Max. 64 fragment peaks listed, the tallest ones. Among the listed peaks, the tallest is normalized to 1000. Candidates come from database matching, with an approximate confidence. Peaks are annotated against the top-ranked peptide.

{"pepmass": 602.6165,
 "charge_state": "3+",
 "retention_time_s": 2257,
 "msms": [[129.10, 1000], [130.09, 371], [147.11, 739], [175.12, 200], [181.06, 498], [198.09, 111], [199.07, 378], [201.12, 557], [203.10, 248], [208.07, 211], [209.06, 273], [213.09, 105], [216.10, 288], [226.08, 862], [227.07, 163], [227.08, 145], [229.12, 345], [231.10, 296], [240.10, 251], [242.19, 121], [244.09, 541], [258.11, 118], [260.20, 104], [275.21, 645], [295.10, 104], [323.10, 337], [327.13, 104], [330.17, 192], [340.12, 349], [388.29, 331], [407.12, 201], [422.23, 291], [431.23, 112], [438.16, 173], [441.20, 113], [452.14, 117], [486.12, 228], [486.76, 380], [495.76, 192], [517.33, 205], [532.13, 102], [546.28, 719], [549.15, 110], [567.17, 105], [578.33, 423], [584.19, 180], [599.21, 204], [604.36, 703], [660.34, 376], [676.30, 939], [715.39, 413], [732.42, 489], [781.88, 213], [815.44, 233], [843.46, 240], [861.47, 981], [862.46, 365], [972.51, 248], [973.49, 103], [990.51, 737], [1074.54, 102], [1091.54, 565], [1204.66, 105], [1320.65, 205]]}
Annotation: 147.11 y1, 275.21 y2, 388.29 y3, 517.33 y4, 604.36 y5, 732.42 y6, 861.47 y7, 431.23 y7^2+, 990.51 y8, 495.76 y8^2+, 1091.54 y9, 546.28 y9^2+, 1204.66 y10, 660.34 y11^2+, 781.88 y13^2+, 244.09 b2, 129.10 y1-H2O, 130.09 y1-NH3, 715.39 y6-NH3, 843.46 y7-H2O, 422.23 y7-H2O^2+, 972.51 y8-H2O, 973.49 y8-NH3, 486.76 y8-H2O^2+, 1074.54 y9-NH3, 226.08 b2-H2O, 227.07 b2-NH3, 340.12 b3-H2O, 584.19 b5-H2O, 216.10 a2, 201.12 int. DL-CO, 203.10 int. TE-CO, 213.09 int. TE-H2O, 229.12 int. DL, 231.10 int. TE, 240.10 int. EQ-H2O, 242.19 int. IK, 258.11 int. EQ, 330.17 int. DLT
What it could be:
- ENNEDLTEEQSEIKK (almost certain, 99%)
PTMs: none; Monoisotopic mass: 1804.8327 Da; Matched intensity: 71%; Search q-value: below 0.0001; Species: Saccharomyces cerevisiae

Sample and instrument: This one is from Saccharomyces cerevisiae. Conditions of this sample: strain: S288c (ATCC 204508); material: tryptic digest of whole cells with spiked-in protein digests; spike-in mixture: sample 1. Protein digestion was performed with trypsin. Precursors were fragmented using HCD; instrument: Q Exactive.